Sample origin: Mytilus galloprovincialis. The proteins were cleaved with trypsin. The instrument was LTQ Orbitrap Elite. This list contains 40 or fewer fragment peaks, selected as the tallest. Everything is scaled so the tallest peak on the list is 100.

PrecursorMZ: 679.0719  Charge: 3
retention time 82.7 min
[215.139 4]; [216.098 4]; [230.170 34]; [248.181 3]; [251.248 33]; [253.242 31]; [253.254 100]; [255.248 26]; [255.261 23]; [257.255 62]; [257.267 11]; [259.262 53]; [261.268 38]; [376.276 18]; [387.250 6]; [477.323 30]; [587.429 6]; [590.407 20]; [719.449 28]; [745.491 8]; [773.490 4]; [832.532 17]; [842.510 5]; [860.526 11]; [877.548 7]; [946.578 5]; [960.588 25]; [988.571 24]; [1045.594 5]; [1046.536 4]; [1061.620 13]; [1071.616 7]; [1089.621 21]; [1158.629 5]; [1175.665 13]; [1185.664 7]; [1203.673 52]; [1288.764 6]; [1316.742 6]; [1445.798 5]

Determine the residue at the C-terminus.
Lysine, written K.

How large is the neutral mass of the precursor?
From (m/z − 1.00728) × 3 we get 2034.194 Da.

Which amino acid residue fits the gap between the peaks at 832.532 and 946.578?
Delta = 114.046; match: asparagine (N) (residue mass 114.043).

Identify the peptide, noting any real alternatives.
[+229.1629]-K[+229.1629]GESQTNIEITK[+229.1629] (confidence 99%)

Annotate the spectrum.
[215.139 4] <?>; [216.098 4] <?>; [230.170 34] <intact tag>; [248.181 3] <?>; [251.248 33] <?>; [253.242 31] <?>; [253.254 100] <?>; [255.248 26] <?>; [255.261 23] <?>; [257.255 62] <?>; [257.267 11] <?>; [259.262 53] <?>; [261.268 38] <?>; [376.276 18] <y1>; [387.250 6] <b3 2+>; [477.323 30] <y2>; [587.429 6] <b1>; [590.407 20] <y3>; [719.449 28] <y4>; [745.491 8] <a3>; [773.490 4] <b3>; [832.532 17] <y5>; [842.510 5] <b4-H2O>; [860.526 11] <b4>; [877.548 7] <?>; [946.578 5] <y6>; [960.588 25] <a5>; [988.571 24] <b5>; [1045.594 5] <?>; [1046.536 4] <?>; [1061.620 13] <?>; [1071.616 7] <b6-H2O>; [1089.621 21] <b6>; [1158.629 5] <?>; [1175.665 13] <?>; [1185.664 7] <b7-H2O>; [1203.673 52] <b7>; [1288.764 6] <a8>; [1316.742 6] <b8>; [1445.798 5] <b9>

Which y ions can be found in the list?
y1, y2, y3, y4, y5 and y6.

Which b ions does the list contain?
b1, b3, b4, b5, b6, b7, b8 and b9.